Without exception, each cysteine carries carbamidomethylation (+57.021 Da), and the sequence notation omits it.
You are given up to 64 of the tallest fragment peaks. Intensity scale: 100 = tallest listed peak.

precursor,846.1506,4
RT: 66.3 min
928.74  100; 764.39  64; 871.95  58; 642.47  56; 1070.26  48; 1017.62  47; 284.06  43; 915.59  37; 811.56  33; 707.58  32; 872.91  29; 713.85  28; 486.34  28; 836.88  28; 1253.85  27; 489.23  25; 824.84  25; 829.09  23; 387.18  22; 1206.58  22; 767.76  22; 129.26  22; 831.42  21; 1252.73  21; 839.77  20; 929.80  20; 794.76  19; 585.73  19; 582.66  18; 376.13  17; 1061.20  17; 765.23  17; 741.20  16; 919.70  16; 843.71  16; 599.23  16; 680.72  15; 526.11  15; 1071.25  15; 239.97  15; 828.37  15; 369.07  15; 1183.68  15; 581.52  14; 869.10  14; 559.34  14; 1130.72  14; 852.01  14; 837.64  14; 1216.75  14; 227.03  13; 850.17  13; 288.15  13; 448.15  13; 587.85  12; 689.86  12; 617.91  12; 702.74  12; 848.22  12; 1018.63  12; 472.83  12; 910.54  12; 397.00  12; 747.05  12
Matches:
* HSMGPGAQGKGDGSGAMTDLPEGILGENEVLSNR, 0.90
Mods: none
Elemental formula: C138H225N43O52S2
Precursor error: +0.2 ppm
Matched intensity: 31%
Neutral mass: 3380.573 Da
Peak assignments:
y3: 376.13
y4: 489.23
y7: 831.42
y9: 1017.62
y27³⁺: 915.59
b6²⁺: 284.06
b19²⁺: 871.95
b23²⁺: 1070.26
b23³⁺: 713.85
b23-H2O²⁺: 1061.20
y17²⁺ or b20²⁺: 928.74
y9 iso1: 1018.63

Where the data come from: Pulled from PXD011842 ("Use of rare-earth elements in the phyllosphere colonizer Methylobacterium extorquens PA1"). Species of origin: Methylorubrum extorquens PA1. The digestion used trypsin. Fragmentation by HCD; spectra measured on Orbitrap Fusion. The fragment scans are low resolution (about ±0.5 m/z).